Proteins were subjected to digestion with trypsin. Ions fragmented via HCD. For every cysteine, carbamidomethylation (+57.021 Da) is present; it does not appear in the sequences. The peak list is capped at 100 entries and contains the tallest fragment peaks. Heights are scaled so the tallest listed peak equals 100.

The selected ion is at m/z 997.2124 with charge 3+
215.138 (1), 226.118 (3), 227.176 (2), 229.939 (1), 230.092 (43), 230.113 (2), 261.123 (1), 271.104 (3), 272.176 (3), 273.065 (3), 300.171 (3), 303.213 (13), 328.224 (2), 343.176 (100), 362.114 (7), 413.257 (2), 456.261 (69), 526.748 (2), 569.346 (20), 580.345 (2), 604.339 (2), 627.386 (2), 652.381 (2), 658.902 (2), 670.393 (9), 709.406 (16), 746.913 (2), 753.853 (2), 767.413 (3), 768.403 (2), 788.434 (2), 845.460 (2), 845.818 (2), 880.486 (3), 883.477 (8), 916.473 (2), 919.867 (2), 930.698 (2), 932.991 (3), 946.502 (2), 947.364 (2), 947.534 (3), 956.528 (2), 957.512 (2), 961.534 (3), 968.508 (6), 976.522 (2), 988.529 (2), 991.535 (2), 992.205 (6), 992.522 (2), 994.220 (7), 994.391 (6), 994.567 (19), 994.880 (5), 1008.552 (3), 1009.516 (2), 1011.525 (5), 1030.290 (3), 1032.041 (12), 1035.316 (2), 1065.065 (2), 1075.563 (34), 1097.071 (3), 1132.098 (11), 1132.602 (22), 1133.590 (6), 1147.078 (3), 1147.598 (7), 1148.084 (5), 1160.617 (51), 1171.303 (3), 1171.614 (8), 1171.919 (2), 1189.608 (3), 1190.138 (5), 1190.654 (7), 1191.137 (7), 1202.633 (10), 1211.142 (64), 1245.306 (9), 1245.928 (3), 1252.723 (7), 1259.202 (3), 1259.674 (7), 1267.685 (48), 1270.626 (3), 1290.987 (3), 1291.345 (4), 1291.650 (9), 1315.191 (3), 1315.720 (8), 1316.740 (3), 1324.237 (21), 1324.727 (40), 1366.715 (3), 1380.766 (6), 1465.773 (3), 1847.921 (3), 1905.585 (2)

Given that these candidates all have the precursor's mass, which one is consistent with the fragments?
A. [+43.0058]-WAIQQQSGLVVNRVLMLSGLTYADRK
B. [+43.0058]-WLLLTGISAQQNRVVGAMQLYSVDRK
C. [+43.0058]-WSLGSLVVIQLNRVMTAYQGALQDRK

B, [+43.0058]-WLLLTGISAQQNRVVGAMQLYSVDRK.

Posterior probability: 99%
Identified fragments: 303.213 (y2); 604.339 (y5); 767.413 (y6); 880.486 (y7); 1008.552 (y8); 1366.715 (y12); 1465.773 (y13); 1032.041 (y18^2); 1075.563 (y19^2); 1132.098 (y20^2); 1160.617 (y21^2); 1211.142 (y22^2); 1267.685 (y23^2); 845.460 (y23^3); 1324.237 (y24^2); 1380.766 (y25^2); 230.092 (b1); 343.176 (b2); 456.261 (b3); 569.346 (b4); 670.393 (b5); 991.535 (b18^2); 1202.633 (y22-NH3^2); 1315.720 (y24-NH3^2); 652.381 (b5-H2O); 709.406 (b6-H2O); 215.138 (int LT); 227.176 (int LL); 328.224 (int LLT); 1132.602 (y20^2 isotope); 1324.727 (y24^2 isotope)